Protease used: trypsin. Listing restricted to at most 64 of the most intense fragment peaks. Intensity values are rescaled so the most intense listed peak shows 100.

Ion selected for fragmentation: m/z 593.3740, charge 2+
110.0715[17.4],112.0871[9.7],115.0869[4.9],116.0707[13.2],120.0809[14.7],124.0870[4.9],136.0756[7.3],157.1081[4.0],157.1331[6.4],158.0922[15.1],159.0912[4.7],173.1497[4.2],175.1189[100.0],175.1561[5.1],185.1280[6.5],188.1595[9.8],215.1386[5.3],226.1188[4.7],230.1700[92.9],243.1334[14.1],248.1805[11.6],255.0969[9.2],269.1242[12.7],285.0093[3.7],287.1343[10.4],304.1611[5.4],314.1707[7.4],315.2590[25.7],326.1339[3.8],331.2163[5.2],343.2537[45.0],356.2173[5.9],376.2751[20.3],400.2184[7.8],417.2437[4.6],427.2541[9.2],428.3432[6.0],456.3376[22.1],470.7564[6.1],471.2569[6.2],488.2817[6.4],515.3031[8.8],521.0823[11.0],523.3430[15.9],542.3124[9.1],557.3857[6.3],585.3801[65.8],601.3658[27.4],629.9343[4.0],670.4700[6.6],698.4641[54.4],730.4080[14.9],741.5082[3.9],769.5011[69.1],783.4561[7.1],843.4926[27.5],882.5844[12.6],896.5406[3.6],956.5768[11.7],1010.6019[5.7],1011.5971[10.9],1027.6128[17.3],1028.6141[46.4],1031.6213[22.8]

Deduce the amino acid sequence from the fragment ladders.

Precursor (2+) at m/z 593.3740: neutral mass 1184.733 Da.

y series, read from the C-terminus, beginning at water plus a proton (19.018):
y1 175.1189: +156.1011 = R
y2 304.1611: +129.0422 = E
y3 417.2437: +113.0826 = L/I
y4 488.2817: +71.0380 = A
y5 601.3658: +113.0841 = L/I
y6 730.4080: +129.0422 = E
y7 843.4926: +113.0846 = L/I
Final y -> MH+: 342.25 = L/I with the terminal +229.16

With a proton (1.007) as the starting point, the b ladder from the N-terminus reads:
b1 343.2537: +342.2464 = L/I with the terminal +229.16
b2 456.3376: +113.0839 = L/I
b3 585.3801: +129.0425 = E
b4 698.4641: +113.0840 = L/I
b5 769.5011: +71.0370 = A
b6 882.5844: +113.0833 = L/I
From the final b ion to the whole peptide (MH+ minus water): 285.15 = a gap that may be E + R, or V + W (this step gives no order)

The spectrum is assigned to [TMT6plex]-LIELALER, calculated mass 1184.733 Da. Caveat: nothing in these steps tells L from I.

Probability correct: 99%
Peak labels: 112.09 immonium R-NH3 | 157.11 y1-H2O | 157.13 internal LA-CO | 158.09 y1-NH3 | 175.12 y1 | 185.13 internal LA | 215.14 internal IE-CO | 230.17 tag ion | 243.13 internal IE | 287.13 y2-NH3 | 304.16 y2 | 314.17 internal ELA | 315.26 a1 | 343.25 b1 | 356.22 internal IEL | 400.22 y3-NH3 | 417.24 y3 | 427.25 internal IELA | 428.34 a2 | 456.34 b2 | 471.26 y4-NH3 | 488.28 y4 | 557.39 a3 | 585.38 b3 | 601.37 y5 | 670.47 a4 | 698.46 b4 | 730.41 y6 | 741.51 a5 | 769.50 b5 | 843.49 y7 | 882.58 b6